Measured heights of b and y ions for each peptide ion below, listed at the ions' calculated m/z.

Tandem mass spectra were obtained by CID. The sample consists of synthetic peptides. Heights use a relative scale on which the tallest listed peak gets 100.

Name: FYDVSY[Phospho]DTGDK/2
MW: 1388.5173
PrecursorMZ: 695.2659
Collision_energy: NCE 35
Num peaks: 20
262.140 1 y2
311.139 20 b2
319.161 2 y3
389.636 1 y6^2
420.209 9 y4
426.166 50 b3
525.234 15 b4
535.236 6 y5
540.200 1 y9^2
612.266 9 b5
778.266 24 y6
855.296 4 b6
865.298 100 y7
964.366 47 y8
970.323 9 b7
1071.371 3 b8
1079.393 97 y9
1128.392 2 b9
1242.456 3 y10
1243.419 6 b10

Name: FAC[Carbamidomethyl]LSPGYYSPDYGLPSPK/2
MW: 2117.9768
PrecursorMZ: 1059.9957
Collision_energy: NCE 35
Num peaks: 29
379.143 4 b3
428.250 5 y4
487.253 1 y9^2
492.228 3 b4
541.334 1 y5
579.260 12 b5
598.356 2 y6
612.301 2 y11^2
733.334 3 b7
761.419 9 y7
770.870 3 y14^2
814.386 2 y15^2
870.928 9 y16^2
876.446 4 y8
896.397 18 b8
950.943 8 y17^2
973.499 20 y9
986.461 5 y18^2
1146.492 6 b10
1223.594 14 y11
1243.545 2 b11
1358.572 4 b12
1386.658 6 y12
1443.679 4 y13
1521.635 1 b13
1540.732 100 y14
1578.657 1 b14
1627.764 18 y15
1691.741 18 b15

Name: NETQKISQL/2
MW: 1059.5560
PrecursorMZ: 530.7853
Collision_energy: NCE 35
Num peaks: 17
244.093 46 b2
260.160 10 y2
345.140 11 b3
347.193 22 y3
401.209 7 b7^2
409.243 13 y7^2
460.277 11 y4
465.238 54 b8^2
473.199 19 b4
473.764 15 y8^2
588.372 20 y5
601.294 10 b5
714.378 36 b6
716.430 29 y6
801.410 30 b7
817.478 100 y7
929.469 7 b8

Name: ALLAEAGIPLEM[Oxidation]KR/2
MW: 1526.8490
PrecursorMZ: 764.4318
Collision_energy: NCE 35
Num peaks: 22
298.213 4 b3
369.250 2 b4
450.249 4 y3
480.271 3 y8^2
498.292 5 b5
515.789 2 y9^2
569.329 5 b6
579.292 3 y4
580.311 3 y10^2
615.829 4 y11^2
626.351 20 b7
672.371 12 y12^2
692.376 1 y5
728.913 2 y13^2
739.435 20 b8
789.429 100 y6
902.513 7 y7
959.534 31 y8
1030.571 19 y9
1159.614 8 y10
1230.651 3 y11
1353.745 1 b13

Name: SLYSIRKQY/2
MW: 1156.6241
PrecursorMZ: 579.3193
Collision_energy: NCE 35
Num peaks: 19
182.081 2 y1
201.123 12 b2
310.140 4 y2
364.187 6 b3
397.730 17 y6^2
424.753 1 b7^2
438.235 6 y3
451.219 4 b4
479.261 100 y7^2
488.782 56 b8^2
535.803 14 y8^2
564.303 3 b5
594.336 18 y4
707.420 16 y5
720.404 11 b6
794.452 57 y6
848.499 38 b7
957.515 49 y7
976.557 2 b8